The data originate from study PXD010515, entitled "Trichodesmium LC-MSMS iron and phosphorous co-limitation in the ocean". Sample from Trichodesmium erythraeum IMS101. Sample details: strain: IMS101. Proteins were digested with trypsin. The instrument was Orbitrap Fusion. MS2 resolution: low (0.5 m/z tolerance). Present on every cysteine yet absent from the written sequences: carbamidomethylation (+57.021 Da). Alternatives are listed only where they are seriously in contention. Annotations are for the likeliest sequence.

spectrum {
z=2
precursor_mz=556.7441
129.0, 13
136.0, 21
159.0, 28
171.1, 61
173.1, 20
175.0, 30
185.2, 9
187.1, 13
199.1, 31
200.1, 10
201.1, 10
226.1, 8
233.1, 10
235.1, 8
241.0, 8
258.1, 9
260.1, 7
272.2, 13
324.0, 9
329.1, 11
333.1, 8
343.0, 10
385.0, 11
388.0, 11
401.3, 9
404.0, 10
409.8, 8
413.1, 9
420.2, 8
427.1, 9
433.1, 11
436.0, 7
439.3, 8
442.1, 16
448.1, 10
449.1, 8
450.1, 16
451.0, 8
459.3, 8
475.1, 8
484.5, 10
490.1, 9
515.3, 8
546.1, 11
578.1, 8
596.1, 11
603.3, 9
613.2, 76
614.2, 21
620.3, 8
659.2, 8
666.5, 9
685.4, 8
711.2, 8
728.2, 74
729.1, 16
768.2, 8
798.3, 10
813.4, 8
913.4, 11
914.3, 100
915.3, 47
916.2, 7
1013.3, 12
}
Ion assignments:
m/z 136.0: immonium Y
m/z 159.0: immonium W
m/z 171.1: a2
m/z 175.0: y1
m/z 199.1: b2
m/z 385.0: b3
m/z 433.1: y3-NH3
m/z 450.1: y3
m/z 596.1: y4-NH3
m/z 613.2: y4
m/z 614.2: y4 isotope
m/z 711.2: y5-NH3
m/z 728.2: y5
m/z 729.1: y5 isotope
m/z 914.3: y6
m/z 915.3: y6 isotope
m/z 1013.3: y7
Possible sequences:
1. VVWDYCDR: confident
Chemical formula: C49H69N13O15S
Calculated mass: 1111.4757 Da
Precursor error: -1.8 ppm
Explained intensity: 57%
Backbone bonds with an ion: 6 of 7
Species: Trichodesmium erythraeum
Neutral mass: 1111.474 Da